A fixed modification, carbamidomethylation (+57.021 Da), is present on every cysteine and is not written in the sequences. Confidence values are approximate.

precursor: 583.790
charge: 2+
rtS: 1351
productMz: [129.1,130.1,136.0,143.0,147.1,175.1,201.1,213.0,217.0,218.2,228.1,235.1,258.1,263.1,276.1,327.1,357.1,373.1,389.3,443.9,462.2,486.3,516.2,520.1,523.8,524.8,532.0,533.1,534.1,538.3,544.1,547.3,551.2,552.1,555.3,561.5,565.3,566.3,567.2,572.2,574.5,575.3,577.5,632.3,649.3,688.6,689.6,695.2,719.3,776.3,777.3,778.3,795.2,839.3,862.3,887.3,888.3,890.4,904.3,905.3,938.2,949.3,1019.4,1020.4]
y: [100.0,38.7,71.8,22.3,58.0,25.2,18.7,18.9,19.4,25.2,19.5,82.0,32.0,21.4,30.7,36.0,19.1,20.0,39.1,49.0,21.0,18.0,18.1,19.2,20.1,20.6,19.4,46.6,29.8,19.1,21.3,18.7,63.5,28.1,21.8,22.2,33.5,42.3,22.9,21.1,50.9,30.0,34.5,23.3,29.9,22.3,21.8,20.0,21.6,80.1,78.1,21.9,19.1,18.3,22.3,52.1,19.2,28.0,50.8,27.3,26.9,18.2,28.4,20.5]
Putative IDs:
1. VYQGSVAEDAK [0.99]
Calculated monoisotopic mass: 1165.5615 Da; Backbone bonds with an ion: 8 of 10
Annotated peaks: 129.1 -> y1-H2O | 136.0 -> immonium Y | 147.1 -> y1 | 201.1 -> y2-NH3 | 218.2 -> y2 | 235.1 -> a2 | 263.1 -> b2 | 373.1 -> b3-H2O | 462.2 -> y4 | 516.2 -> y5-NH3 | 533.1 -> y5 | 574.5 -> precursor-H2O++ | 632.3 -> y6 | 719.3 -> y7 | 776.3 -> y8 | 904.3 -> y9 | 905.3 -> y9 isotope | 949.3 -> b9

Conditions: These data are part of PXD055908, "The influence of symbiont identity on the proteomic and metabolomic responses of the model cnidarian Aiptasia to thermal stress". The origin of the sample is Exaiptasia diaphana. Host fraction separated from symbionts by centrifugation, freeze-dried; proteins from metabolite-extraction pellet by filter-aided prep (SDC, reduction, alkylation, trypsin), C18 desalting; nanoLC C18 gradient, Orbitrap Fusion Lumos DDA top-20 HCD, ion-trap MS2. Sample details: material: host tissue fraction (symbionts removed). Proteins were cut into peptides with trypsin. Acquisition: HCD on Orbitrap Fusion Lumos. Fragment m/z values are accurate only to about 0.5.